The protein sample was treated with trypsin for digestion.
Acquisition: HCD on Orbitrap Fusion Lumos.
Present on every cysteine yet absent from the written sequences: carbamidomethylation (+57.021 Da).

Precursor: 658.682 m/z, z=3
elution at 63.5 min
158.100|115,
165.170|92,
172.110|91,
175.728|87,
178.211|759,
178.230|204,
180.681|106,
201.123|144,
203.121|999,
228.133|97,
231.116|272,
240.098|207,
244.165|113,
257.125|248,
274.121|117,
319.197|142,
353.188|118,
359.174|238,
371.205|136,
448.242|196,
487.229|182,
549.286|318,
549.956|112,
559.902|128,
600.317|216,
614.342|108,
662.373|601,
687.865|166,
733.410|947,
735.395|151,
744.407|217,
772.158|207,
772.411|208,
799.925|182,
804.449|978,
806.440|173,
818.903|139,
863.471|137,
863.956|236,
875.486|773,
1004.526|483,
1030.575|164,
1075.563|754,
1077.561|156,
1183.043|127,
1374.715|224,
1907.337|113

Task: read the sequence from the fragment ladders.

The precursor m/z of 658.682 at charge 3+ translates to a neutral mass of 1973.024 Da.

y series (read from the C-terminus; start 19.018, water plus a proton):
y(n) 319.197: +300.179 = a stretch that the mass alone does not identify
y(n) 448.242: +129.045 = E
y(n) 549.286: +101.044 = T
y(n) 662.373: +113.087 = L/I
y(n) 733.410: +71.037 = A
y(n) 804.449: +71.039 = A
y(n) 875.486: +71.037 = A
y(n) 1004.526: +129.040 = E
y(n) 1075.563: +71.037 = A
y(n) 1374.715: +299.152 = a gap (could be L/I + W, in either order)
Difference between MH+ and the last y ion: 599.32 = a stretch that the mass alone does not identify

b series (read from the N-terminus; start 1.007, a proton):
b2 231.116: +230.109 = a gap (could be E + T, or M + V, in either order)
b3 359.174: +128.058 = Q
b4 487.229: +128.055 = Q
b5 600.317: +113.088 = L/I

These steps get as far as <gap 230.109>QQL<gap 299.152>AEAAALTE<gap 300.179>, leaving the gaps open. L is written for L/I.

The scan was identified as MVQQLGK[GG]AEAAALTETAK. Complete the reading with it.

MV accounts for the 230.109 gap (calc. 230.109).
GK[GG] accounts for the 299.152 gap (calc. 299.159).
TAK accounts for the 300.179 gap (calc. 300.180).
The whole peptide comes to 1973.025 Da, against 1973.024 measured.

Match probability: 0.99
What each peak is: 201.123: y2-NH3+, 203.121: a2+, 228.133: internal VQ, 231.116: b2+, 257.125: internal QQ, 319.197: y3+, 359.174: b3+, 371.205: internal GK[GG]A, 448.242: y4+, 487.229: b4+, 549.286: y5+, 600.317: b5+, 662.373: y6+, 687.865: y13++, 733.410: y7+, 735.395: y14-H2O++, 744.407: y14++, 799.925: y15-NH3++, 804.449: y8+, 863.956: y16-NH3++, 875.486: y9+, 1004.526: y10+, 1075.563: y11+, 1374.715: y13+